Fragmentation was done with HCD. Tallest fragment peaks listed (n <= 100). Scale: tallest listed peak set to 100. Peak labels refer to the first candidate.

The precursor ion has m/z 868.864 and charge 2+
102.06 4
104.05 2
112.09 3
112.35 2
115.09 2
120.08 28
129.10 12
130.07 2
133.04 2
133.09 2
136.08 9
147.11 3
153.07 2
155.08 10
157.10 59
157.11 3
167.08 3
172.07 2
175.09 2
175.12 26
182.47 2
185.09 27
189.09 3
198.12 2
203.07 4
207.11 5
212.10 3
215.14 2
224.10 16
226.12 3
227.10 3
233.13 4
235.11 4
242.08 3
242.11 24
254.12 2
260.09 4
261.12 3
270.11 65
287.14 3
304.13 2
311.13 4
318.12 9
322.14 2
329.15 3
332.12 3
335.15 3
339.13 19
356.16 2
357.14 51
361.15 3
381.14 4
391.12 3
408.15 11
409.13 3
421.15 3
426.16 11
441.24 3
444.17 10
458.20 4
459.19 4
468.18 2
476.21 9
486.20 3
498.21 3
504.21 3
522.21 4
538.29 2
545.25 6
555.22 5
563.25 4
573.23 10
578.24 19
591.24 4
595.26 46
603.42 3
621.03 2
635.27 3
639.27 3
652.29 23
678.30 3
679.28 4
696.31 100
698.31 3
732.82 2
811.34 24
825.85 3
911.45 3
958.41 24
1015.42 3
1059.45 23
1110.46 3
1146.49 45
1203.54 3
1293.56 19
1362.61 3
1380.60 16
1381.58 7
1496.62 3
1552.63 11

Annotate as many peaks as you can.
112.09: R-NH3 immonium, 120.08: F immonium, 133.04: C(cam) immonium, 136.08: Y immonium, 155.08: internal-PG, 157.10: a2, 157.11: y1-H2O, 167.08: b2-H2O, 175.12: y1, 185.09: b2, 189.09: internal-ST, 203.07: internal-DS, 207.11: internal-SF-CO, 224.10: b3-H2O, 233.13: internal-PY-CO, 235.11: internal-SF, 242.08: internal-GDS-H2O, 242.11: b3, 260.09: internal-GDS, 261.12: internal-PY, 270.11: internal-PGD, 304.13: internal-SFS-H2O, 318.12: y2-NH3, 322.14: internal-SFS, 329.15: a4, 335.15: y2, 339.13: b4-H2O, 357.14: b4, 421.15: internal-PYC[Carbamidomethyl], 426.16: b5-H2O, 444.17: b5, 498.21: y3, 504.21: internal-PGDSF, 563.25: a6, 573.23: b6-H2O, 578.24: y4-NH3, 591.24: b6, 595.26: y4, 678.30: y5-H2O, 679.28: y5-NH3, 696.31: y5, 811.34: y6, 958.41: y7, 1059.45: y8, 1146.49: y9, 1293.56: y10, 1380.60: y11, 1552.63: y13

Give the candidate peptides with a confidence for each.
SPGDSFSTFDTPYC[Carbamidomethyl]R
Confidence: 99%

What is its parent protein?
Omega-amidase NIT2 (NIT2, Q9NQR4), residues 133 to 147.